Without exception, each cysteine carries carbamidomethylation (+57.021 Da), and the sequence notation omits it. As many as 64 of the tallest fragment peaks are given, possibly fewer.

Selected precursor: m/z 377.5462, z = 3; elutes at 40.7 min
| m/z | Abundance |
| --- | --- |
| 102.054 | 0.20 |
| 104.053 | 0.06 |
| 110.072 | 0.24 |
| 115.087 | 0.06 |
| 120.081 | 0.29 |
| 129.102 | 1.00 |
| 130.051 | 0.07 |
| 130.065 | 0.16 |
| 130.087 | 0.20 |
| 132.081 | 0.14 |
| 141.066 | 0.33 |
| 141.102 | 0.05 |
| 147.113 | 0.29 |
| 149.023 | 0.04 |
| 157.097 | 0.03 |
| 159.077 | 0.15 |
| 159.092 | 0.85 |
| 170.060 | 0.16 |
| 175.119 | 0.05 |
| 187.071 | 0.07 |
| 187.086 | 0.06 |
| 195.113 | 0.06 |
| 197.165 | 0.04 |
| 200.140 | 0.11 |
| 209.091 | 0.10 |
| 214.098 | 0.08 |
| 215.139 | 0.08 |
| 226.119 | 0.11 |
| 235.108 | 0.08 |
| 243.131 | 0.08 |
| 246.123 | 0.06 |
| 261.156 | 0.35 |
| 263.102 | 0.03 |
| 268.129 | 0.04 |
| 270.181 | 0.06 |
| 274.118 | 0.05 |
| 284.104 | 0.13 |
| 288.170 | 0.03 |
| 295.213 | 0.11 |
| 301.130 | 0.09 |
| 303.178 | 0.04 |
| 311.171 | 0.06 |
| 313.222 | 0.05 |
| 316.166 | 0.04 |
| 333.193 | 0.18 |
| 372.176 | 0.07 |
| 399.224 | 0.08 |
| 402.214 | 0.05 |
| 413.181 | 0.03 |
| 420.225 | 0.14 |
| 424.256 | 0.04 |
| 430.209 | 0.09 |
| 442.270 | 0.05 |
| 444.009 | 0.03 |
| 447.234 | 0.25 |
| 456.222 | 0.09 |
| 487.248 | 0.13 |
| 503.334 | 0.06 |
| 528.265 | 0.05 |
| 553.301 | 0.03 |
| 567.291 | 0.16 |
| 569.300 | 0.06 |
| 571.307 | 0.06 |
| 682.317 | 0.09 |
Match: AKLEELWNK - very high, 99%
Modified residues: none; Formula: C52H83N13O15; Calculated mass: 1129.6132 Da; Share of listed intensity explained: 46%; Bond coverage: 7 of 8; Source protein: Knotted carbamoyltransferase YgeW (ygeW, A0A0B7GWW4); Precursor neutral mass: 1129.617 Da; Residues the ladder does not order: A1-K2
Assignments: 102.054 -> imm. E, 129.102 -> y1-18, 130.087 -> y1-17, 147.113 -> y1, 159.092 -> imm. W, 200.140 -> b2, 261.156 -> y2, 295.213 -> b3-18, 313.222 -> b3, 372.176 -> internal LEE, 424.256 -> b4-18, 430.209 -> y3-17, 442.270 -> b4, 447.234 -> y3, 553.301 -> b5-18, 571.307 -> b5

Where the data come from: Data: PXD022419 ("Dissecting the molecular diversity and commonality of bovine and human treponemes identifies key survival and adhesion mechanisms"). Recorded for this sample: material: cell pellet. The proteins were cleaved with trypsin. Spectra from Q Exactive.